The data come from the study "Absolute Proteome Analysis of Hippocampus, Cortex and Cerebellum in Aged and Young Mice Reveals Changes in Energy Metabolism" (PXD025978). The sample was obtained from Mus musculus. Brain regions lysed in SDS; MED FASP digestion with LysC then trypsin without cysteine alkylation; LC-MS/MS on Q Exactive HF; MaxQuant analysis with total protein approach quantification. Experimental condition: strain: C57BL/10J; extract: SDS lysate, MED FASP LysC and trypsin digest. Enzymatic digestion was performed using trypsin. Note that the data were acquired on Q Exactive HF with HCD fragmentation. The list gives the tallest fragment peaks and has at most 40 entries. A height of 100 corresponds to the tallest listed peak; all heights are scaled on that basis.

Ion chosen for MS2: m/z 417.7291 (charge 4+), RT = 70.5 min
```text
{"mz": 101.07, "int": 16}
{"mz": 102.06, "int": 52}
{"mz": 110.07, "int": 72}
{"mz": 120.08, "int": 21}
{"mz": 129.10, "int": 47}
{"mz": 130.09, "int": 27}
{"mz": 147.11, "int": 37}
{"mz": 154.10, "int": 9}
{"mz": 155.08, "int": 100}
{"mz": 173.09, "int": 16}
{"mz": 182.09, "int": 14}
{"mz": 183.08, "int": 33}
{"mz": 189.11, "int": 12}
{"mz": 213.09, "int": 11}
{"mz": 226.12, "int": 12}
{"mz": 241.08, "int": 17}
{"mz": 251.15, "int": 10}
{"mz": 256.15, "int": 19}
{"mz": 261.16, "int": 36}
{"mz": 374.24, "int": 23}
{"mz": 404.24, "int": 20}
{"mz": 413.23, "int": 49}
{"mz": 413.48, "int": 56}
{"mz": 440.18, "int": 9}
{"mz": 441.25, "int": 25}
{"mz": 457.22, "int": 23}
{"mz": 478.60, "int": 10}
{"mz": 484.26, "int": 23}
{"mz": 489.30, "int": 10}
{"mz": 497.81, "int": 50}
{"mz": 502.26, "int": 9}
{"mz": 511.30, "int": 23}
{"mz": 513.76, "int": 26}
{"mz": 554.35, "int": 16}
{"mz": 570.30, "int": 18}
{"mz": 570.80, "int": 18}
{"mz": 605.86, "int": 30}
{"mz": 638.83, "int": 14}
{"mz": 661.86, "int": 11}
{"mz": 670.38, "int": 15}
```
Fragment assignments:
- 147.11: y1
- 261.16: y2
- 374.24: y3
- 511.30: y4
- 256.15: y4++
- 497.81: y8++
- 554.35: y9++
- 605.86: y10++
- 404.24: y10+++
- 670.38: y11++
- 129.10: y1-H2O
- 130.09: y1-NH3
- 489.30: y8-NH3++
- 661.86: y11-NH3++
- 182.09: b2-H2O
- 183.08: b2-NH3
- 440.18: b4-H2O
- 457.22: b8-H2O++
- 513.76: b9-H2O++
- 570.30: b10-H2O++
- 638.83: b11-H2O++
- 101.07: a1
- 413.23: precursor-H2O++++
- 413.48: precursor-NH3++++
- 251.15: internal IH
- 102.06: imm(E)
- 110.07: imm(H)
- 570.80: b10-H2O++ 13C
Candidate peptides:
  QAEECITRLIHLNK	99%
Formula: C71H122N22O22S
Mass error: +2.9 ppm
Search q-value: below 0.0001
Protein: Glutathione S-transferase LANCL1 (Lancl1, O89112)
Taxon: Mus musculus
Measured neutral mass: 1666.887 Da
Stretches of unproven order: Q1-E3, T7-I10